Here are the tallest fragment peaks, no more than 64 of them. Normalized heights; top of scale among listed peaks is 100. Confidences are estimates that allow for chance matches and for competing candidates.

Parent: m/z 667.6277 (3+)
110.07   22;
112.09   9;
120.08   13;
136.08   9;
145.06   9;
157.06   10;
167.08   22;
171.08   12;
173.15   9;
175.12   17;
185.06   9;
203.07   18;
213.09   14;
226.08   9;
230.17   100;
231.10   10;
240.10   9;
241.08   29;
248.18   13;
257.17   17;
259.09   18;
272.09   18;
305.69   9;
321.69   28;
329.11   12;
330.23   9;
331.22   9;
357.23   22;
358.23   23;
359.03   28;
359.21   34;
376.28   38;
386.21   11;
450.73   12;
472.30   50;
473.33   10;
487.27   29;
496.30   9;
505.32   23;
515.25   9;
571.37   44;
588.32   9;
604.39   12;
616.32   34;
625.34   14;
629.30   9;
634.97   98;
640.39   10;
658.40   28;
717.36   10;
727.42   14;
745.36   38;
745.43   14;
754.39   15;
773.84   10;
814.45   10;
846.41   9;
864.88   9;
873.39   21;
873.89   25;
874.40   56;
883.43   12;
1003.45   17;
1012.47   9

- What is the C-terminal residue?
  Arginine [R].

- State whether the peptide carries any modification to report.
  Yes, the peptide carries a TMT 6/10/11-plex tag on the N-terminus and phosphorylation on S12.

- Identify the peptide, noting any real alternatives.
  {"(+229.16)-QEEEEEEEERLS(+79.97)R": "very high"}

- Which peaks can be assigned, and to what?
  112.09 = immonium R-NH3, 175.12 = y1, 230.17 = intact tag, 257.17 = y4-H3PO4²⁺, 321.69 = y5-H3PO4²⁺, 330.23 = a1, 357.23 = y3-H3PO4, 358.23 = b1, 386.21 = y6-H3PO4²⁺, 450.73 = y7-H3PO4²⁺, 487.27 = b2, 515.25 = y8-H3PO4²⁺, 588.32 = a3, 616.32 = b3, 634.97 = p-H3PO4³⁺, 717.36 = a4, 745.36 = b4, 773.84 = b10²⁺, 846.41 = a5, 874.40 = b5, 1003.45 = b6